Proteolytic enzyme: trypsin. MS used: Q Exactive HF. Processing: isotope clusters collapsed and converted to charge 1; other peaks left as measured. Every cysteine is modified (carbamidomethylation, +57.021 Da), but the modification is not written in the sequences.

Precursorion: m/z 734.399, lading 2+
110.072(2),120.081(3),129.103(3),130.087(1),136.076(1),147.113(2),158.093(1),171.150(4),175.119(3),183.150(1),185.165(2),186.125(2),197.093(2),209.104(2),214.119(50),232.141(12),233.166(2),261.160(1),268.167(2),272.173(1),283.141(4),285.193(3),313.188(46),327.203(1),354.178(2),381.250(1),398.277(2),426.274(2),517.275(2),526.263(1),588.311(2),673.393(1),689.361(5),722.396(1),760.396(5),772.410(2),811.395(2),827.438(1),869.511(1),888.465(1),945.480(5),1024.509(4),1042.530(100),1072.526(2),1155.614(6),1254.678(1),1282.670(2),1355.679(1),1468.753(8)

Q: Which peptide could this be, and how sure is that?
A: VNVIPGQATAAVDGR
Confidence in the match: firm, 99%

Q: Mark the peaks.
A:
158.093	y1-NH3
175.119	y1
186.125	a2
197.093	b2-NH3
214.119	b2
232.141	y2
268.167	internal-IPG
283.141	internal-PGQ
285.193	a3
313.188	b3
327.203	internal-NVI
354.178	internal-PGQA
398.277	a4
426.274	b4
517.275	y5
526.263	internal-PGQATA
588.311	y6
689.361	y7
760.396	y8
888.465	y9
945.480	y10
1042.530	y11
1155.614	y12
1254.678	y13

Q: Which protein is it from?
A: Succinyl-diaminopimelate desuccinylase (dapE4, A0ABY3ZEZ4), residues 305 to 319.

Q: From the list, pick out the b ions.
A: b2, b3 and b4.